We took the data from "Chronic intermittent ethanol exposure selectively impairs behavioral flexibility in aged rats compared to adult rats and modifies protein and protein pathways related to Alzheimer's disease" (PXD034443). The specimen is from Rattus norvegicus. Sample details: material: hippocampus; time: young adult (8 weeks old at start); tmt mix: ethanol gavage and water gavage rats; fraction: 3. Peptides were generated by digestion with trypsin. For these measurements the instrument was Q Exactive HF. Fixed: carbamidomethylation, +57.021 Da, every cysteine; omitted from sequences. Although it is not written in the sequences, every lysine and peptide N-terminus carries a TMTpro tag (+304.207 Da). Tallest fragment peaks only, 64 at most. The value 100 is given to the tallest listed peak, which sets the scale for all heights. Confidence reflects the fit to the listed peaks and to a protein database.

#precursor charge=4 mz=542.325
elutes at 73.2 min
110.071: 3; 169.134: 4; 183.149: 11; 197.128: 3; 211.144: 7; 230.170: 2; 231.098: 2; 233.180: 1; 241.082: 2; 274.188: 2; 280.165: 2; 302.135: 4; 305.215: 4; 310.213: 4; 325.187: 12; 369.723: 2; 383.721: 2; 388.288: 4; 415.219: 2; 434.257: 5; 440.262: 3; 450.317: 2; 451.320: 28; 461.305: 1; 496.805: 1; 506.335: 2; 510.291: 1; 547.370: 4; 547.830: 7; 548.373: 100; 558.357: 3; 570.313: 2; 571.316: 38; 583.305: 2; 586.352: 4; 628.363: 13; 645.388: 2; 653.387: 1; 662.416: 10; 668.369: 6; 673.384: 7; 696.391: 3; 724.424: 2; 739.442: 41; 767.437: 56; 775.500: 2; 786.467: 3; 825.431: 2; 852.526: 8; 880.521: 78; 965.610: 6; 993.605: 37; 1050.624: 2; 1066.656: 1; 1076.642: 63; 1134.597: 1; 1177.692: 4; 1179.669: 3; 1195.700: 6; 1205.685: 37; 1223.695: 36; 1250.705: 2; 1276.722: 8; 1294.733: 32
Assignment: EHPVLLTEAPLNPK
How sure: 0.99
Next best: none
Mods: only the fixed ones
Chemical formula: C87[13C]14H166N20[15N]4O27
Calculated mass: 2165.2705 Da
Bonds covered: 13 of 13
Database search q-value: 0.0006
Peptide ends: one end was not made by the enzyme
Peak identities: 451.32 = y1+ | 548.37 = y2+ | 662.42 = y3+ | 775.50 = y4+ | 434.26 = b1+ | 571.32 = b2+ | 668.37 = b3+ | 767.44 = b4+ | 880.52 = b5+ | 993.61 = b6+ | 547.83 = b7++ | 1223.70 = b8+ | 1294.73 = b9+ | 696.39 = b10++ | 645.39 = y3-NH3+ | 1076.64 = b7-H2O+ | 1205.69 = b8-H2O+ | 1276.72 = b9-H2O+ | 739.44 = a4+ | 852.53 = a5+ | 965.61 = a6+ | 1195.70 = a8+ | 169.13 = PV-CO internal | 183.15 = PL-CO internal | 197.13 = PV internal | 211.14 = PL internal | 231.10 = TE internal | 302.14 = TEA internal | 310.21 = PVL internal | 325.19 = PLN internal | 415.22 = LTEA internal | 653.39 = PVLLTE internal | 110.07 = Imm-H | 305.22 = whole tag